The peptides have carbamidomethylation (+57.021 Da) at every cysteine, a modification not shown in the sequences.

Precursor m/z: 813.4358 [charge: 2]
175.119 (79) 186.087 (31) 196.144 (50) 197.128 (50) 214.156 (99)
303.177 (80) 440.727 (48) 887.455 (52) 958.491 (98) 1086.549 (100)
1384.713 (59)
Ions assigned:
175.119,y1 +R
303.177,y2 +Q
887.455,y8
958.491,y9 +A
1086.549,y10 +Q
1384.713,y13 +ANL
214.156,a2
186.087,internal AN
Suggested sequence: QIANLQAAIAEAEQR
Probability correct: 0.90
Not ruled out: none
Modified residues: none
Elemental formula: C68H116N22O24
Calculated mass: 1624.8533 Da
Precursor error: +2.3 ppm
Share of listed intensity explained: 80%
Bonds covered: 6 of 14
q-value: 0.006
Neutral mass: 1624.857 Da
Order not shown by the fragments: Q1-I2, A3-L5, A8-E13

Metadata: Species: Rattus norvegicus. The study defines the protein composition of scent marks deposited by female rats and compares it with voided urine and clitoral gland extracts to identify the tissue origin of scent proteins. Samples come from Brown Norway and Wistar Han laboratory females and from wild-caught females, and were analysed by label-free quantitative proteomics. Sample details: method: nanoLC-MS/MS, data-dependent acquisition, label-free. Protein cleavage by trypsin.